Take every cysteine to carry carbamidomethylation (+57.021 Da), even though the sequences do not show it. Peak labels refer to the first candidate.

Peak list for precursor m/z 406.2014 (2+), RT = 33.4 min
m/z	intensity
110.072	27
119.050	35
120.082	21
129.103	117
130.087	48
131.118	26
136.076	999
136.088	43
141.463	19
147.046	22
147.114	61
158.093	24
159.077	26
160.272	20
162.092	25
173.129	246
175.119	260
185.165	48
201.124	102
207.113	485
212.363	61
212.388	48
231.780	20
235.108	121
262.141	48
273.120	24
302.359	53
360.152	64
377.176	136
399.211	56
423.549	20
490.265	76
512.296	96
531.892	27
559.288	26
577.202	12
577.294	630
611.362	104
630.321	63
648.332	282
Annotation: 175.119: y1, 377.176: y3, 490.265: y4, 577.294: y5, 648.332: y6, 235.108: b2, 158.093: y1-NH3, 273.120: y2-NH3, 360.152: y3-NH3, 559.288: y5-H2O, 630.321: y6-H2O, 207.113: a2, 159.077: int. AS, 173.129: int. SL-CO, 201.124: int. SL, 136.076: Imm-Y
Candidates:
#1 YASLSDR, 99%
PTMs: none; Mass error: +1.3 ppm; Share of listed intensity explained: 77%; Backbone bonds with an ion: 5 of 6; Species: Saccharomyces cerevisiae; Neutral mass: 810.388 Da

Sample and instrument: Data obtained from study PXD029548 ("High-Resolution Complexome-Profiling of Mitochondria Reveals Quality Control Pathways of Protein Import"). Sample species: Saccharomyces cerevisiae. Mitochondria (1 mg) isolated by differential centrifugation, solubilised in 1% digitonin, separated by blue native gradient PAGE, cryo-sliced (300 µm); slices digested and analysed by LC-MS/MS on an Orbitrap Exploris 480. Conditions of this sample: material: isolated mitochondria; extract: digitonin-solubilised protein complexes, blue native gel slice; fraction: gel slice 113. The digest was prepared with trypsin. Instrument used: Orbitrap Exploris 480.